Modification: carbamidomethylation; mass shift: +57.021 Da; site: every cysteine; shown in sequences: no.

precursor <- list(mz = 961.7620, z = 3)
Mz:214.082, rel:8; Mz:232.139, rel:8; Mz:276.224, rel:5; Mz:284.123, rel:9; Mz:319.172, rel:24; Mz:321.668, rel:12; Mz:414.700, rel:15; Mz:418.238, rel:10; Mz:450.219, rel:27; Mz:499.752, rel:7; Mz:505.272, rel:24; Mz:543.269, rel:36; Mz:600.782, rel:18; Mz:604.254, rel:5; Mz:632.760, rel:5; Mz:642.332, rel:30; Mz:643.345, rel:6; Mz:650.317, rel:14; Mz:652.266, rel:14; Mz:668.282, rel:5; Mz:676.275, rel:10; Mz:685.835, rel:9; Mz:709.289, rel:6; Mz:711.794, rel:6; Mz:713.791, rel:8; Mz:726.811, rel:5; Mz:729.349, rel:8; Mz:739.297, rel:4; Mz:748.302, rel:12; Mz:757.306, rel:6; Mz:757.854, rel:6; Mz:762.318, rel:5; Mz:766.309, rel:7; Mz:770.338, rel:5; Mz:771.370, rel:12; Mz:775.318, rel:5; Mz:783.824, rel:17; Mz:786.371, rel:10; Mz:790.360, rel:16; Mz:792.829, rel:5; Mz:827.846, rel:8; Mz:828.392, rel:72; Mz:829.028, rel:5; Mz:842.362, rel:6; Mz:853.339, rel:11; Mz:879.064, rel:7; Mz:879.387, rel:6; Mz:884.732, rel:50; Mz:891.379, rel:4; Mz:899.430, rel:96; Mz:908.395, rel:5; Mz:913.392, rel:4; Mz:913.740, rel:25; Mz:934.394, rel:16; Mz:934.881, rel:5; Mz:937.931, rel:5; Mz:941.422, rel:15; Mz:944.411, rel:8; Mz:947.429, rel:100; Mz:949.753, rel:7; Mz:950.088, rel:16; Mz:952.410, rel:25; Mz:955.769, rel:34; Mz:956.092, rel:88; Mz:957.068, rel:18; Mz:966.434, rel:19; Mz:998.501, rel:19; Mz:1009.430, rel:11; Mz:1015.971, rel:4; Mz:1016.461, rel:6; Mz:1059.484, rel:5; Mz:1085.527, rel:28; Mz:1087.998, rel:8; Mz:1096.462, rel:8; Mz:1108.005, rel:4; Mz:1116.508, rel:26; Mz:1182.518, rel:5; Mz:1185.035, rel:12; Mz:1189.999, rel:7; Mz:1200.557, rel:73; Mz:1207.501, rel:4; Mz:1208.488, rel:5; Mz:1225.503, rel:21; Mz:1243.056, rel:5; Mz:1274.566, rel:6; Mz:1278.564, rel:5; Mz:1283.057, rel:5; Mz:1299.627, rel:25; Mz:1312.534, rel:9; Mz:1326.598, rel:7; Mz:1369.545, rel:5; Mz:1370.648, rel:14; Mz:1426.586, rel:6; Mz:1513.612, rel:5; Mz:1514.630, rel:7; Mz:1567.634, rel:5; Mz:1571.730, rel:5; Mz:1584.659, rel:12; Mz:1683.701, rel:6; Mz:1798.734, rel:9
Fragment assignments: y2 +GR at 232.139 | y3 +S at 319.172 | y4 +V at 418.238 | y5 +S at 505.272 | y6 +H at 642.332 | y6++ at 321.668 | y7 +E at 771.370 | y8 +G at 828.392 | y8++ at 414.700 | y9 +A at 899.430 | y9++ at 450.219 | y10 +V at 998.501 | y10++ at 499.752 | y11 +S at 1085.527 | y11++ at 543.269 | y12 +D at 1200.557 | y12++ at 600.782 | y13 +V at 1299.627 | y13++ at 650.317 | y14 +A at 1370.648 | y14++ at 685.835 | y15++ +S at 729.349 | y16++ +G at 757.854 | y17 +G at 1571.730 | y17++ at 786.371 | y20++ +SES at 937.931 | y21++ +G at 966.434 | y22++ +V at 1015.971 | y23++ +S at 1059.484 | y24++ +G at 1087.998 | y25++ +G at 1116.508 | y26++ +H at 1185.035 | y29+++ +PAD at 884.732 | y30+++ +S at 913.740 | b6 at 652.266 | b7 +G at 709.289 | b8 +G at 766.309 | b9 +S at 853.339 | b10 +V at 952.410 | b11 +G at 1009.430 | b12 +S at 1096.462 | b13 +E at 1225.503 | b14 +S at 1312.534 | b15 +G at 1369.545 | b16 +G at 1426.586 | b16++ at 713.791 | b17 +S at 1513.612 | b17++ at 757.306 | b18 +A at 1584.659 | b18++ at 792.829 | b19 +V at 1683.701 | b19++ at 842.362 | b20 +D at 1798.734 | b26++ at 1189.999 | b28++ +SV at 1283.057 | y25-NH3++ at 1108.005 | b2-H2O at 214.082 | b8-H2O at 748.302 | b10-H2O at 934.394 | b13-H2O at 1207.501 | b13-H2O++ at 604.254 | b15-H2O++ at 676.275 | b18-H2O++ at 783.824 | p-NH3+++ at 956.092 | int(PAD) at 284.123
Likeliest peptide: (carb)-TSPADHGGSVGSESGGSAVDSVAGEHSVSGR
Conf.: secure
Competing matches: none
Modified residues: carbamylation on the N-terminus
Calculated monoisotopic mass: 2882.2663 Da
Precursor mass error: -0.7 ppm
Protein: E3 ubiquitin-protein ligase UBR4 (UBR4, Q5T4S7)
Organism: Homo sapiens
Measured neutral mass: 2882.264 Da

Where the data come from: Species of origin: Homo sapiens. Sample details: strain: BT-474; material: cultured breast cancer cells; extract: full proteome, hydrophilic strong anion exchange fractionation; fraction: 12. The proteins had been digested by trypsin. Precursor fragmentation: HCD.